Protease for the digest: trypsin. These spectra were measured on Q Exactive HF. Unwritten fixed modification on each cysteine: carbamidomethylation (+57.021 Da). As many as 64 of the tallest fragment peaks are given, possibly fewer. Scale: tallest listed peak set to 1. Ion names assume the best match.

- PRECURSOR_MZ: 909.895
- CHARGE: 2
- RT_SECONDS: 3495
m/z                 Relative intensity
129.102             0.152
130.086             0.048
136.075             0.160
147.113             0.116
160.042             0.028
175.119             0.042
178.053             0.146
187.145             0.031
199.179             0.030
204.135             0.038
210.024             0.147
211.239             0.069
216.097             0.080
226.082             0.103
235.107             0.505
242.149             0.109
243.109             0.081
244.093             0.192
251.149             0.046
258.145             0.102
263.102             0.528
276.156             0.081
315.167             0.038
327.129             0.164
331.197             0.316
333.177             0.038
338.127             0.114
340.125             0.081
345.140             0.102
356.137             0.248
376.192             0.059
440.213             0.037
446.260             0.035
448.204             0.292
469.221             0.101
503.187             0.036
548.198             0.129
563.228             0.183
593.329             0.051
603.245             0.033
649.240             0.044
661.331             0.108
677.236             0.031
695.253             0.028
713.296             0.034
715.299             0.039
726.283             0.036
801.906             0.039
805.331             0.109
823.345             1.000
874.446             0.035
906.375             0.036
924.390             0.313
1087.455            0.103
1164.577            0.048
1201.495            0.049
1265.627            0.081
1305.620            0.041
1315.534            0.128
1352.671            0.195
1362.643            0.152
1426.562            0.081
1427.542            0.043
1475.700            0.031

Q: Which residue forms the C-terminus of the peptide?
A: It is lysine (K).

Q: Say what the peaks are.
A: 147.113 = y1 +K | 276.156 = y2 +E | 448.204 = y4 +GD | 563.228 = y5 +D | 726.283 = y6 +Y | 823.345 = y7 +P | 924.390 = y8 +T | 1087.455 = y9 +Y | 1201.495 = y10 +N | 1315.534 = y11 +N | 263.102 = b2 +DF | 376.192 = b3 +I | 129.102 = y1-H2O | 130.086 = y1-NH3 | 258.145 = y2-H2O | 805.331 = y7-H2O | 906.375 = y8-H2O | 1426.562 = y12-NH3 | 713.296 = y12-H2O^2 | 715.299 = b6-NH3 | 235.107 = a2 | 242.149 = internal-IQ | 243.109 = internal-QN | 548.198 = internal-PYDGD | 677.236 = internal-PYDGDE | 136.075 = immonium Y

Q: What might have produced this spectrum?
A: DFIQNNYTPYDGDEK
P(correct): 99%

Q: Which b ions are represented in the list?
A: b2 and b3.

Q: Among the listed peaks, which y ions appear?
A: y1, y2, y4, y5, y6, y7, y8, y9, y10 and y11.

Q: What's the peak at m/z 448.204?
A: m/z 448.204 corresponds to y4, i.e. the last 4 residues (GDEK), charge 1+.